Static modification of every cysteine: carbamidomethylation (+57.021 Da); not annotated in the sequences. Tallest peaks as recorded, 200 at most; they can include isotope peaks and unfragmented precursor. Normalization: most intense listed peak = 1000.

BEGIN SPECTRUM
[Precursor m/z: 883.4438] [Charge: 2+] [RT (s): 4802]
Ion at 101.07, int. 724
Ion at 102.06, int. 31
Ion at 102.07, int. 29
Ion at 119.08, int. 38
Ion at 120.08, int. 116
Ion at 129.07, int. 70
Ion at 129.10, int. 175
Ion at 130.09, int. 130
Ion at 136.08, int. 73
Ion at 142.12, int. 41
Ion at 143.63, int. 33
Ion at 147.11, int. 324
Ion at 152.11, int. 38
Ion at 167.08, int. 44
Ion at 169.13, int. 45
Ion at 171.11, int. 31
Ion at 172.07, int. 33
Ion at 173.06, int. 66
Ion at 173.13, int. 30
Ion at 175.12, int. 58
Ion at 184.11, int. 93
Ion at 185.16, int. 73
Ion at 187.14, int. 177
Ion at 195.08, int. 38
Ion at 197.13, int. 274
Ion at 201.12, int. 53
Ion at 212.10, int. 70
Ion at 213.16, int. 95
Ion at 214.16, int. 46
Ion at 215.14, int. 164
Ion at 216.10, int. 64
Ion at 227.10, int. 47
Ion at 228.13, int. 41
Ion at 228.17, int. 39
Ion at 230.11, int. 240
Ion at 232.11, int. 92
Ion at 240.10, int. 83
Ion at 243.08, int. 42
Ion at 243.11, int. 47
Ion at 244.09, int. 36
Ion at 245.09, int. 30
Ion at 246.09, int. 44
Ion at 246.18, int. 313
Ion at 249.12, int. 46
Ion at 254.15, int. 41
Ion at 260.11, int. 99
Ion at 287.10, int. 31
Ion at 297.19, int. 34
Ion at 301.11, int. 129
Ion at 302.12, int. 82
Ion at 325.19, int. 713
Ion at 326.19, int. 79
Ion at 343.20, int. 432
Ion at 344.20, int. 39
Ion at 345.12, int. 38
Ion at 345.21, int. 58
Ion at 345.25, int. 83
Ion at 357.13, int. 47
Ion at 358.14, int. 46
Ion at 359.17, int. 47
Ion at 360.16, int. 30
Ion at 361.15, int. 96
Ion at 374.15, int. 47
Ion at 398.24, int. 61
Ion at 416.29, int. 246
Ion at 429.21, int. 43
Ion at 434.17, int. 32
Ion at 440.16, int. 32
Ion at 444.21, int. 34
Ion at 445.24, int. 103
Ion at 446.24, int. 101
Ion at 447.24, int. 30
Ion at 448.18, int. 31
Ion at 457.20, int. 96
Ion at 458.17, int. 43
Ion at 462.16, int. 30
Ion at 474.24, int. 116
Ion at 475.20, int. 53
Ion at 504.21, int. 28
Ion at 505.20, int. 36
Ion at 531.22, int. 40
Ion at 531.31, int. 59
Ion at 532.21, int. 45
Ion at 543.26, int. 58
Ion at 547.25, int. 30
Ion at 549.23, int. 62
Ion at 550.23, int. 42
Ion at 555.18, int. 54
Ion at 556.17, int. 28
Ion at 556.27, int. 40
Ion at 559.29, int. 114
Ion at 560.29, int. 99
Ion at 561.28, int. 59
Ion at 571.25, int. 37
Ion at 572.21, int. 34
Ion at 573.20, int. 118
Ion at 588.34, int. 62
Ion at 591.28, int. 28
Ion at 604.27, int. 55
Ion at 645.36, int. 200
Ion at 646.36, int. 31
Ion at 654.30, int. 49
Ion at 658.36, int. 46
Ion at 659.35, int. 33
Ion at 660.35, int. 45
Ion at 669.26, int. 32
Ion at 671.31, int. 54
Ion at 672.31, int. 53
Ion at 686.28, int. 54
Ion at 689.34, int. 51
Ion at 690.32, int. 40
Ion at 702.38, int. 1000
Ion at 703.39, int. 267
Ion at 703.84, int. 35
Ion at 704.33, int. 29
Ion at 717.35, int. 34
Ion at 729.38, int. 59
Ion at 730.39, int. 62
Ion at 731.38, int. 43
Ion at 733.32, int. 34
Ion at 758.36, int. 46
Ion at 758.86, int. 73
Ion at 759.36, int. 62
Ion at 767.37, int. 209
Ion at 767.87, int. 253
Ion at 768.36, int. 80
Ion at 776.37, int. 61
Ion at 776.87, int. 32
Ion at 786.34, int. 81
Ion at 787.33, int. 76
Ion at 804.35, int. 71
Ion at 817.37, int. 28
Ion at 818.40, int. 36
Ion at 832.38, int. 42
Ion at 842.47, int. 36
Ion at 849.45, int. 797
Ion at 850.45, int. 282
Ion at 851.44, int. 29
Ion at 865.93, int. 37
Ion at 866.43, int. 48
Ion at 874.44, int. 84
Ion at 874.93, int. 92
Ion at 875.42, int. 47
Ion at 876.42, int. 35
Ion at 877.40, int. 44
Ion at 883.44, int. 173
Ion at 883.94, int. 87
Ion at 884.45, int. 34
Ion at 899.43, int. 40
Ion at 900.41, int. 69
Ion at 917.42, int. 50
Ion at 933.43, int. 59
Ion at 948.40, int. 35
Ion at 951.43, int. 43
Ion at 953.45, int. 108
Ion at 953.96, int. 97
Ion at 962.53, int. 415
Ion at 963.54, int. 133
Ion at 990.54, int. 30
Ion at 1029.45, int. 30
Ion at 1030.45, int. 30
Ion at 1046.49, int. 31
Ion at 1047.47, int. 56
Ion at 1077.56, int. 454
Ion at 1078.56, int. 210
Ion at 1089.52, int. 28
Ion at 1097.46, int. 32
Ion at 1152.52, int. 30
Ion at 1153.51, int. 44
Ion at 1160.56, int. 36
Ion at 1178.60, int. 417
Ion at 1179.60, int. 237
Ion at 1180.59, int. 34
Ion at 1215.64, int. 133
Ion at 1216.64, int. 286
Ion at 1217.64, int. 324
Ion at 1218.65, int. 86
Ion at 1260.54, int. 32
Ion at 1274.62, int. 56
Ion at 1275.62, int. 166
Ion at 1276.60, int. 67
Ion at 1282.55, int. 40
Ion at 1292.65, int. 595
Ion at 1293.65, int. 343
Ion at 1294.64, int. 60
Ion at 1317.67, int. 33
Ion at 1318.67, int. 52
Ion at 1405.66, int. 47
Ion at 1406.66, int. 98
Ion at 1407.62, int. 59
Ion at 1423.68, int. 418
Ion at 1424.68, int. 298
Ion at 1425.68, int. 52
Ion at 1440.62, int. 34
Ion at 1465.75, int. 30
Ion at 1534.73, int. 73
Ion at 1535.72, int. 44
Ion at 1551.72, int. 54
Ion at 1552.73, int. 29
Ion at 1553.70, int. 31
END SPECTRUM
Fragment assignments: 147.11 = y1+ +K, 246.18 = y2+ +V, 345.25 = y3+ +V, 416.29 = y4+ +A, 531.31 = y5+ +D, 588.34 = y6+ +G, 645.36 = y7+ +G, 702.38 = y8+ +G, 849.45 = y9+ +F, 962.53 = y10+ +L, 1077.56 = y11+ +D, 1178.60 = y12+ +T, 1292.65 = y13+ +N, 1423.68 = y14+ +M, 776.37 = y15++ +Q, 215.14 = b2+ +LT, 343.20 = b3+ +Q, 474.24 = b4+ +M, 804.35 = b7+ +NTD, 129.10 = y1-H2O+, 130.09 = y1-NH3+, 228.17 = y2-H2O+, 1275.62 = y13-NH3+, 1406.66 = y14-NH3+, 703.84 = y14-NH3++, 1534.73 = y15-NH3+, 767.37 = y15-H2O++, 197.13 = b2-H2O+, 325.19 = b3-H2O+, 571.25 = b5-NH3+, 671.31 = b6-H2O+, 786.34 = b7-H2O+, 787.33 = b7-NH3+, 899.43 = b8-H2O+, 900.41 = b8-NH3+, 1046.49 = b9-H2O+, 187.14 = a2+, 446.24 = a4+, 874.44 = precursor-H2O++, 874.93 = precursor-NH3++, 883.44 = precursor++, 171.11 = internal-AV, 172.07 = internal-GGG, 173.06 = internal-GD, 212.10 = internal-TQ-H2O, 216.10 = internal-NT, 230.11 = internal-TQ, 232.11 = internal-QM-CO, 244.09 = internal-GDA, 246.09 = internal-MN, 260.11 = internal-QM, 287.10 = internal-GGGD, 301.11 = internal-GGDA, 361.15 = internal-TQM, 374.15 = internal-QMN, 444.21 = internal-NTDL, 462.16 = internal-MNTD, 475.20 = internal-TQMN, 101.07 = Q immonium, 120.08 = F immonium, 102.07 = Q immonium isotope, 326.19 = b3-H2O+ isotope, 344.20 = b3+ isotope, 447.24 = a4+ isotope, 646.36 = y7+ isotope, 703.39 = y8+ isotope, 704.33 = y14-NH3++ isotope, 767.87 = y15-H2O++ isotope, 776.87 = y15++ isotope, 850.45 = y9+ isotope, 875.42 = precursor-NH3++ isotope, 883.94 = precursor++ isotope, 963.54 = y10+ isotope, 1078.56 = y11+ isotope, 1179.60 = y12+ isotope, 1293.65 = y13+ isotope, 1424.68 = y14+ isotope, 1425.68 = y14+ 2nd isotope
Best match: LTQMNTDLFGGGDAVVK (0.99)
Modified residues: none
Chemical formula: C76H124N20O26S
Calculated monoisotopic mass: 1764.8716 Da
Precursor error: +0.8 ppm
Measured neutral mass: 1764.873 Da
Residues whose order the peaks leave open: L1-T2

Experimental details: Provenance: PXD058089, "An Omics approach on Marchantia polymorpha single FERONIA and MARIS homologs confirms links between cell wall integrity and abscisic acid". Organism of origin: Marchantia polymorpha. Sample conditions: run type: fraction series; material: thallus with rhizoids; pooled conditions: Tak-1, Tak-2, Mpfer-1, Mpmri-1; extract: strong cation exchange fractionation; fraction: SCX fraction 6. The peptides result from digestion with trypsin. MS2 spectra: HCD, acquired on Q Exactive Plus.